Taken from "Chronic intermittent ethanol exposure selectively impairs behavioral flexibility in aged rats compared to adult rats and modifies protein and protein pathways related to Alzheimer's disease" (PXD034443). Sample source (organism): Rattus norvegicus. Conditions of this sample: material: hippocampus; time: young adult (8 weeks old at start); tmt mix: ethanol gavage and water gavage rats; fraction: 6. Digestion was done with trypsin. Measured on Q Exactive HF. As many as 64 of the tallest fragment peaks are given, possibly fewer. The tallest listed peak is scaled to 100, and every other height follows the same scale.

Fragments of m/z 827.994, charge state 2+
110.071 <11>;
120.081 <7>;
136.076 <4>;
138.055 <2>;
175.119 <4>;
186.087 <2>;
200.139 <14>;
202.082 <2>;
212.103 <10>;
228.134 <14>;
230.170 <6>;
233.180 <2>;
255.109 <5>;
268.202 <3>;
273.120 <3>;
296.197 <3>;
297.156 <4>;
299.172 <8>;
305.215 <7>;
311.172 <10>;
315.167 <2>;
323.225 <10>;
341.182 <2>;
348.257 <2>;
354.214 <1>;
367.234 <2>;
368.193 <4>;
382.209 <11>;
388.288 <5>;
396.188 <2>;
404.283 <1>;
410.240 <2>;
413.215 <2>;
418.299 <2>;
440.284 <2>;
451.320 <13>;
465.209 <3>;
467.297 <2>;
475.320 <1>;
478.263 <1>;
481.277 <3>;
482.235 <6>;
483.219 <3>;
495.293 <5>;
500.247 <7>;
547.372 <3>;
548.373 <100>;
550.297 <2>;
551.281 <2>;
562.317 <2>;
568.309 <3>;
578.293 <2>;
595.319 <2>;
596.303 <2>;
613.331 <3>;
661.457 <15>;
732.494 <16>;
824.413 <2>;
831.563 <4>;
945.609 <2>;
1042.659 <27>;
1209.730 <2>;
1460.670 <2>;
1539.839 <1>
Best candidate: NIANSLPNVALPK[TMTpro]
Certainty: secure, 99%
PTMs: a TMTpro tag on K13
Bonds covered: 11 of 12
Neutral mass: 1653.973 Da
Residues the ladder does not order: N1-I2
Peak labels: 186.087 AN internal, 200.139 a2, 202.082 NS internal, 212.103 PN internal, 228.134 b2, 255.109 ANS-H2O internal, 273.120 ANS internal, 297.156 NSL-H2O internal, 299.172 b3, 305.215 intact tag, 311.172 PNV internal, 315.167 NSL internal, 382.209 PNVA internal, 396.188 b4-NH3, 413.215 b4, 451.320 y1, 482.235 b5-H2O, 483.219 b5-NH3, 495.293 PNVAL internal, 500.247 b5, 548.373 y2, 595.319 b6-H2O, 596.303 b6-NH3, 613.331 b6, 661.457 y3, 732.494 y4, 831.563 y5, 945.609 y6, 1042.659 y7